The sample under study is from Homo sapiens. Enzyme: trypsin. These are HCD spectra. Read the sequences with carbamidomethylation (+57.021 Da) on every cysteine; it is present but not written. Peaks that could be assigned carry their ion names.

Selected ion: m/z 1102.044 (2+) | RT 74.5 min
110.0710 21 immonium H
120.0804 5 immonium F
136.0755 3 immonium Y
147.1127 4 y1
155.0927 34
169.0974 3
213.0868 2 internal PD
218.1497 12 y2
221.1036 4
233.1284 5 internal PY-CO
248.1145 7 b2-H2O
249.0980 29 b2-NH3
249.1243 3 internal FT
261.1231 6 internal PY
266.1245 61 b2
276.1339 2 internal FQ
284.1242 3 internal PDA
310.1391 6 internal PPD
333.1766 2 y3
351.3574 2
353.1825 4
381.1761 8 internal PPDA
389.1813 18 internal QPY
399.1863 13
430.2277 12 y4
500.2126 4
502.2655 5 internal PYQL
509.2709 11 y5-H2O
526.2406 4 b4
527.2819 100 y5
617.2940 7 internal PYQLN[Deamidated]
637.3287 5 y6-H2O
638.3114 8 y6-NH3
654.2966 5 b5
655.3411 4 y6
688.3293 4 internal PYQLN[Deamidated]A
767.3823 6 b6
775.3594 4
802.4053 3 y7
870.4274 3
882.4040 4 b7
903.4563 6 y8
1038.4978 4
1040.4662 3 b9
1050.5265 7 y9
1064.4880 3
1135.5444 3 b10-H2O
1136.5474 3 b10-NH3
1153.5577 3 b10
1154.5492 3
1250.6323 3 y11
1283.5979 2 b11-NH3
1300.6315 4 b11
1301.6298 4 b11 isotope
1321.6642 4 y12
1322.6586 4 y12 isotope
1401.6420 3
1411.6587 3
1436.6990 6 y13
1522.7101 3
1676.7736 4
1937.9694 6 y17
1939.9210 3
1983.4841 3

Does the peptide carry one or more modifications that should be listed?
Yes; deamidation on N7.

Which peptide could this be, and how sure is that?
HQPYQLN[Deamidated]ASLFTFQPPDAK
P(correct): 99%